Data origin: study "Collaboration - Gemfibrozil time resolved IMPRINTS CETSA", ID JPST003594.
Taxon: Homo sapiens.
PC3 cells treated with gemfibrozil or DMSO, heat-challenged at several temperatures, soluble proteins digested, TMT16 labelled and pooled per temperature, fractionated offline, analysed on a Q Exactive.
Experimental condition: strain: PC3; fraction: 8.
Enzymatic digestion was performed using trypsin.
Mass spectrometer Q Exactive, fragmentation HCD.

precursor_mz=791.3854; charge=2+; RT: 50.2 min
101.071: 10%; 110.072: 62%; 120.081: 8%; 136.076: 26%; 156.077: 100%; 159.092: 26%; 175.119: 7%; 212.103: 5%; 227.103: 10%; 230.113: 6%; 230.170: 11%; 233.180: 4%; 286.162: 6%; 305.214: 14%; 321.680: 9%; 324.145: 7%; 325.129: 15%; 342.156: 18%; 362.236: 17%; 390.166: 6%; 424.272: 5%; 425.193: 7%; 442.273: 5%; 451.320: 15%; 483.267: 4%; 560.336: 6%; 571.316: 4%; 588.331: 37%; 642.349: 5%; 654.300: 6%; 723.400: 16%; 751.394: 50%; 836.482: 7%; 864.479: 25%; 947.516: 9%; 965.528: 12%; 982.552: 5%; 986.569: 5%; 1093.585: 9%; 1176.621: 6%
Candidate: [TMTpro]-GPEYLTQM[Oxidation]WH
Probability correct: 99%
PTMs: a TMTpro tag on the N-terminus and oxidation on M8
Monoisotopic mass: 1580.7618 Da
Error: -3.5 ppm
Cleavages seen: 8 of 9
From protein: Importin-5 (IPO5, O00410)
Position in protein: 738-747
Annotation: 101.07: imm Q, 110.07: imm H, 136.08: imm Y, 156.08: y1, 159.09: imm W, 212.10: int. TQ-H2O, 227.10: int. PE, 230.11: int. TQ, 305.21: cleaved tag, 324.15: y2-H2O, 342.16: y2, 362.24: b1, 390.17: int. PEY, 425.19: y3-CH4SO, 560.34: a3, 588.33: b3, 654.30: y5-CH4SO, 723.40: a4, 751.39: b4, 836.48: a5, 864.48: b5, 947.52: b6-H2O, 965.53: b6, 1093.59: b7, 1176.62: b8-CH4SO